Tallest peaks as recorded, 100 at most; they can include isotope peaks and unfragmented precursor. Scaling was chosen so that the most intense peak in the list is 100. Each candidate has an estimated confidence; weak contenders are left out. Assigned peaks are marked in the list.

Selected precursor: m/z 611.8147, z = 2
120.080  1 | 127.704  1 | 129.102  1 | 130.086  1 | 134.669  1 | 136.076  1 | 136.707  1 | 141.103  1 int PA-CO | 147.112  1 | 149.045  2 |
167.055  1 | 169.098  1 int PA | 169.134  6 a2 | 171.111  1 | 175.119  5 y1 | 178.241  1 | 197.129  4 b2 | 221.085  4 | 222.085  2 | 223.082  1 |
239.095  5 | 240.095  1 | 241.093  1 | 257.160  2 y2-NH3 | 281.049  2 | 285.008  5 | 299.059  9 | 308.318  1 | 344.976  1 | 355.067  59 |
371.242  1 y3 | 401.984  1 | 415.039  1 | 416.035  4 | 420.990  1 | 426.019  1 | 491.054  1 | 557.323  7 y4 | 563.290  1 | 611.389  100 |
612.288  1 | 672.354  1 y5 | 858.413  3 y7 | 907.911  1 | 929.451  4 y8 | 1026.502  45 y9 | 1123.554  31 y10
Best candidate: VPPAGEDWPVR
Match confidence: 99%
Runners-up: -
Modified residues: none | Formula: C56H83N15O16 | Calculated monoisotopic mass: 1221.6142 Da | Share of listed intensity explained: 35% | Bond coverage: 8 of 10 | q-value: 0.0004 | From protein: Purple acid phosphatase (LOC113495569, A0A7E5VP75) | Protein's organism: Trichoplusia ni | Precursor neutral mass: 1221.615 Da | Order not shown by the fragments: G5-E6, P9-V10

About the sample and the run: Species listed for the study: Spodoptera frugiperda and Trichoplusia ni. Conditions of this sample: strain: High Five; material: cells; extract: tryptic peptides, high pH reversed-phase prefractionated; method: MaxQuant Andromeda peak list, HCD FTMS. Proteolysis: trypsin. Processing: isotope clusters collapsed and converted to charge 1; other peaks left as measured.